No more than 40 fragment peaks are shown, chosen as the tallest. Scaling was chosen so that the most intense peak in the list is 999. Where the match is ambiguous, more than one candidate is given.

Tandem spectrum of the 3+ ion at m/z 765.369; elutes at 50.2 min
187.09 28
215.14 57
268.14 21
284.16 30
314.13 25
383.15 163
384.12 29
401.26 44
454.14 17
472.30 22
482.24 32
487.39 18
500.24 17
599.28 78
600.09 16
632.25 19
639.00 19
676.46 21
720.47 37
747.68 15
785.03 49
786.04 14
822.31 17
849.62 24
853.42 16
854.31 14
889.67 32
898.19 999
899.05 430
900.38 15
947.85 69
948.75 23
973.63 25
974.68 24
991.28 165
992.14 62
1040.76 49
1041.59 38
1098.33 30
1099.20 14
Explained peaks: y13^2+ (720.47); y14^2+ +E (785.03); y15^2+ +E (849.62); y16^2+ +P (898.19); y16^3+ (599.28); y18^2+ +SV (991.28); y19^2+ +V (1040.76); y20^2+ +D (1098.33); b2 +VD (215.14); b3 +V (314.13); b4 +S (401.26); b4-H2O (383.15); b5-H2O (482.24); a2 (187.09); a5 (472.30); b4-H2O isotope (384.12)
Match: VDVSVPEEYMGDVMGGLNARR
Reliability: 99%
Chemical formula: C96H156N28O33S2; Calculated monoisotopic mass: 2293.0831 Da; Share of listed intensity explained: 65%; Bond coverage: 8 of 20; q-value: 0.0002; Taxon: Ruminiclostridium cellulolyticum; Measured neutral mass: 2293.085 Da; Order not shown by the fragments: Y9-R21

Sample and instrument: Conditions of this sample: organism: Ruminiclostridium cellulolyticum + Desulfovibrio vulgaris + Methanospirillum hungatei + Methanosaeta concilii; strain: H10 + Hildenborough + JF-1 + GP6; material: cells (quad-culture cell pellet); medium: modified VM medium with 10 g/L cellulose. Peptides were produced with trypsin as the protease. Instrument used: LTQ Orbitrap Elite. Fragmentation used: HCD. Fragment m/z values are accurate only to about 0.5.